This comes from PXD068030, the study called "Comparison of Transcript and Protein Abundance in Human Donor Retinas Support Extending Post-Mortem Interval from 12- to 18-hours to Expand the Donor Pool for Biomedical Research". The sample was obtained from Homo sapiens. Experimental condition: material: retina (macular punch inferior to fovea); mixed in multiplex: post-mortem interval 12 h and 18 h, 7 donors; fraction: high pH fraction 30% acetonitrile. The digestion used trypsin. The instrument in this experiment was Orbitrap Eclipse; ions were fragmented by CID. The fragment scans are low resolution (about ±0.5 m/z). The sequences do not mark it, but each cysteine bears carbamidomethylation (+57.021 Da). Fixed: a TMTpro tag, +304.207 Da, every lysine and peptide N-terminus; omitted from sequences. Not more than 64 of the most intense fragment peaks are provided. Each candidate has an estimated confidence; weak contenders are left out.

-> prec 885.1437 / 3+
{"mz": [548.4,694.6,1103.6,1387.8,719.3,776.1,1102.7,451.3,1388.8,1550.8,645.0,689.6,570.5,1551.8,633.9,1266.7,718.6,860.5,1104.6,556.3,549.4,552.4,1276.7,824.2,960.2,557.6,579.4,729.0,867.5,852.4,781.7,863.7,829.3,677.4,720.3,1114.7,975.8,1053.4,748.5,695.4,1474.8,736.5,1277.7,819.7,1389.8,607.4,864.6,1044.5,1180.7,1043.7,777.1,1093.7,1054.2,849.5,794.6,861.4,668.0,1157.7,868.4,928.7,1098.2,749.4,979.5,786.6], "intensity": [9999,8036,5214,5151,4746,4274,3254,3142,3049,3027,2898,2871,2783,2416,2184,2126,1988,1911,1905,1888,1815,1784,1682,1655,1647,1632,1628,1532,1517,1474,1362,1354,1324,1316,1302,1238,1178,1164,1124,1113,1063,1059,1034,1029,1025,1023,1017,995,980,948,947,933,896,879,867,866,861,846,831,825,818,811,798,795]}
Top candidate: TYFIVGTAMVYPEEAEPK [99%]
Formula: C111[13C]14H191N21[15N]4O35S
Matched intensity: 53%
Observed mass: 2652.409 Da
Specificity: one end was not made by the enzyme
Peak labels:
451.3: y1
548.4: y2
677.4: y3
748.5: y4
1103.6: y7
1266.7: y8
633.9: y8(2+)
863.7: y13(2+)
928.7: b5
1157.7: b8
645.0: b9(2+)
1387.8: b10
694.6: b10(2+)
1550.8: b11
776.1: b11(2+)
860.5: y5-NH3
979.5: b15-H2O(2+)
1044.5: b16-H2O(2+)
549.4: y2 isotope
861.4: y5-NH3 isotope
1104.6: y7 isotope
1388.8: b10 isotope
1551.8: b11 isotope